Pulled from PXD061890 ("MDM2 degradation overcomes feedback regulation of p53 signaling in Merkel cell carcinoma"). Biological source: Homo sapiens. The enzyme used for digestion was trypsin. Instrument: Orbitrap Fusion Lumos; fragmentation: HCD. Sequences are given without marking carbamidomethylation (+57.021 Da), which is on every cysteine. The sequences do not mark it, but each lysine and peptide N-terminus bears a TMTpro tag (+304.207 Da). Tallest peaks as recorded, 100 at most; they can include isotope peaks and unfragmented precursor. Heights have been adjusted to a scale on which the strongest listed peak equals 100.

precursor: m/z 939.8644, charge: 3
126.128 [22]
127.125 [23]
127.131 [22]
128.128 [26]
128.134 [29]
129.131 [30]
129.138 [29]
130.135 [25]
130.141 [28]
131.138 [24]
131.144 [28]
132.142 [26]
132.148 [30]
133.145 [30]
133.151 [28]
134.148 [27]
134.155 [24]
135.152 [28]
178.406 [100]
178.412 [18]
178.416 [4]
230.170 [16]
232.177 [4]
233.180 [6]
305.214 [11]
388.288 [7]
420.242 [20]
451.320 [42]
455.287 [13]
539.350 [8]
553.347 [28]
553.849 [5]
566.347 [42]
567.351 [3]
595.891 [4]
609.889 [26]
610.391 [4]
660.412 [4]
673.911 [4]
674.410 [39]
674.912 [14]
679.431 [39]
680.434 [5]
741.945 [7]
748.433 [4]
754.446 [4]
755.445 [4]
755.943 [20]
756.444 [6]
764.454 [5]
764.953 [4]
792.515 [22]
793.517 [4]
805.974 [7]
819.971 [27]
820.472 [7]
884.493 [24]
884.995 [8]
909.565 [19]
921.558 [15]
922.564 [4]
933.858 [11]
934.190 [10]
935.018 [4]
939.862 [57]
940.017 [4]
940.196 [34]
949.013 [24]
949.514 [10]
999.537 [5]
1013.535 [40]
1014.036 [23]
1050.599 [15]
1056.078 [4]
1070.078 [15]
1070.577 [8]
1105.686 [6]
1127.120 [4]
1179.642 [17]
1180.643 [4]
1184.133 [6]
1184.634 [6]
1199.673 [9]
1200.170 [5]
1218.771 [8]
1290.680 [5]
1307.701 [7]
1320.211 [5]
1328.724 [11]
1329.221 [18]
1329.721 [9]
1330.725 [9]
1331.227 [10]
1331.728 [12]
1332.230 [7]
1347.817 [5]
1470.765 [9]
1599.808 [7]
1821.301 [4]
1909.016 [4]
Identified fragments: reporter ion at 126.128; reporter ion at 127.125; reporter ion at 127.131; reporter ion at 128.128; reporter ion at 128.134; reporter ion at 129.131; reporter ion at 129.138; reporter ion at 130.135; reporter ion at 130.141; reporter ion at 131.138; reporter ion at 131.144; reporter ion at 132.142; reporter ion at 132.148; reporter ion at 133.145; reporter ion at 133.151; reporter ion at 134.148; reporter ion at 134.155; reporter ion at 135.152; intact tag at 305.214; b1+ at 420.242; y1+ at 451.320; b3++ at 455.287; b5++ at 553.347; b5++ 13C at 553.849; y2+ at 566.347; y2+ 13C at 567.351; b6++ at 609.889; b6++ 13C at 610.391; b7++ at 674.410; b7++ 13C at 674.912; y3+ at 679.431; y3+ 13C at 680.434; b8++ at 755.943; b8++ 13C at 756.444; y4+ at 792.515; y4+ 13C at 793.517; b9++ at 819.971; b9++ 13C at 820.472; b10++ at 884.493; b10++ 13C at 884.995; b3+ at 909.565; y5+ at 921.558; y5+ 13C at 922.564; prec-H2O+++ at 933.858; prec-H2O+++ 13C at 934.190; prec+++ at 939.862; prec+++ 13C at 940.196; b11++ at 949.013; b11++ 13C at 949.514; b12++ at 1013.535; b12++ 13C at 1014.036; y6+ at 1050.599; b13++ at 1070.078; b13++ 13C at 1070.577; b5+ at 1105.686; y7+ at 1179.642; y7+ 13C at 1180.643; b15++ at 1184.133; b15++ 13C at 1184.634; y15++ at 1199.673; y15++ 13C at 1200.170; b6+ at 1218.771; y8-NH3+ at 1290.680; y8+ at 1307.701; b7+ at 1347.817; y9+ at 1470.765; y10+ at 1599.808; y13+ at 1909.016
Proposed sequence: DGKPVIEYQEEELLDK, 99%
PTMs: only the fixed ones
Elemental formula: C108[13C]21H208N22[15N]6O40
Calculated monoisotopic mass: 2816.5629 Da
Precursor error: +3.0 ppm
Intensity explained: 80%
Organism: Homo sapiens
Order taken from the database: G2-K3, P4-V5